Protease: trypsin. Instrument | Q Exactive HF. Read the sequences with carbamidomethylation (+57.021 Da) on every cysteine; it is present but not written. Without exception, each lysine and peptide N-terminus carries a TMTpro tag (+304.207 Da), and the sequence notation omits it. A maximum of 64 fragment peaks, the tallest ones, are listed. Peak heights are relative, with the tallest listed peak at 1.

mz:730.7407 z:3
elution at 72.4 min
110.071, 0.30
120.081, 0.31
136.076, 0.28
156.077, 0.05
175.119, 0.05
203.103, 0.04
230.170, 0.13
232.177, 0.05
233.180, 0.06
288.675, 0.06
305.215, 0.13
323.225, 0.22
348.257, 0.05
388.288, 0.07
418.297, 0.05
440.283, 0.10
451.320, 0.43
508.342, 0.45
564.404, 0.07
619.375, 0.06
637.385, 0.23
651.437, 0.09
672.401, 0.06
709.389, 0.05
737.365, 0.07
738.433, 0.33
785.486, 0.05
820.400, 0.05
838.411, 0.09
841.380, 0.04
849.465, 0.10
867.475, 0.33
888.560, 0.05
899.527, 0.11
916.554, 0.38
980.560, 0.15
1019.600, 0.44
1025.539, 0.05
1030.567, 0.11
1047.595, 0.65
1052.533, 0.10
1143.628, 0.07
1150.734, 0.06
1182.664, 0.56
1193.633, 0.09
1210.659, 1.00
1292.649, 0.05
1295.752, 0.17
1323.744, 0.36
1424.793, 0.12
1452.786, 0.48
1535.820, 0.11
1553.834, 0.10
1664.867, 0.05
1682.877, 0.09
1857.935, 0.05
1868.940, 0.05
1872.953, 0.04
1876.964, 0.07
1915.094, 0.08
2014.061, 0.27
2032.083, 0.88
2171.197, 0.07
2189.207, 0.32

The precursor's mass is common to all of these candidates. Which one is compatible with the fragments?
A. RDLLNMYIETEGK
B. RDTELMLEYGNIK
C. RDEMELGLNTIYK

Choose A, RDLLNMYIETEGK. Matched b and y ion counts: 15 for A, 3 for B and 2 for C.

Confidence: 99%
Identified fragments: [(136.076, "Y immonium"), (288.675, "b2++"), (305.215, "tag ion"), (451.320, "y1"), (508.342, "y2"), (619.375, "y3-H2O"), (637.385, "y3"), (672.401, "b3-NH3"), (738.433, "y4"), (785.486, "b4-NH3"), (849.465, "y5-H2O"), (867.475, "y5"), (888.560, "a5"), (899.527, "b5-NH3"), (916.554, "b5"), (980.560, "y6"), (1019.600, "a6"), (1030.567, "b6-NH3"), (1047.595, "b6"), (1143.628, "y7"), (1182.664, "a7"), (1193.633, "b7-NH3"), (1210.659, "b7"), (1295.752, "a8"), (1323.744, "b8"), (1424.793, "a9"), (1452.786, "b9"), (1535.820, "b10-H2O"), (1553.834, "b10"), (1664.867, "b11-H2O"), (1682.877, "b11")]